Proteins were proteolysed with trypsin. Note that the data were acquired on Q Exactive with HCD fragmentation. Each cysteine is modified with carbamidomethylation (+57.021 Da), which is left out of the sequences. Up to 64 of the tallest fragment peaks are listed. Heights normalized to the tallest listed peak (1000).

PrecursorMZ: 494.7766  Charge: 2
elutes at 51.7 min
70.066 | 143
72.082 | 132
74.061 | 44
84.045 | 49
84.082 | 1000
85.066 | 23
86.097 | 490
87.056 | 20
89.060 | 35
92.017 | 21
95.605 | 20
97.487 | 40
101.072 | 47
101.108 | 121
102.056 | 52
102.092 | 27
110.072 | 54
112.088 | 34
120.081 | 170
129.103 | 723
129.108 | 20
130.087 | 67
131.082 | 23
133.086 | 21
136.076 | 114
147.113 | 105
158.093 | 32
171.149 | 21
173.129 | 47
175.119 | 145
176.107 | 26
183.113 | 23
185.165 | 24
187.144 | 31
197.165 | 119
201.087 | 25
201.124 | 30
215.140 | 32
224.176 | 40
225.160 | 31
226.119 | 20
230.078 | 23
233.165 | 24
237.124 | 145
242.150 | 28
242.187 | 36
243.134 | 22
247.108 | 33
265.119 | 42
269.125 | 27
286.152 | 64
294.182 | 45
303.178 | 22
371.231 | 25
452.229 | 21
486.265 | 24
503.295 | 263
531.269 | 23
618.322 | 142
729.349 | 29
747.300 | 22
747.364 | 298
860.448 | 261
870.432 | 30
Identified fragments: 84.045 (imm. E-H2O), 84.082 (imm. K-NH3), 86.097 (imm. L/I), 101.072 (imm. Q), 101.108 (a1), 102.056 (imm. E), 112.088 (imm. R-NH3), 158.093 (y1-NH3), 175.119 (y1), 224.176 (b2-H2O), 225.160 (b2-NH3), 242.187 (b2), 286.152 (y2-NH3), 303.178 (y2), 371.231 (b3), 503.295 (y4), 618.322 (y5), 729.349 (y6-H2O), 747.364 (y6), 860.448 (y7)
Top hit: KLEDSIQR
Chance of being right: 99%
Molecular formula: C41H73N13O15
Mass error: +3.8 ppm
Cleavages seen: 6 of 7
Neutral mass: 987.539 Da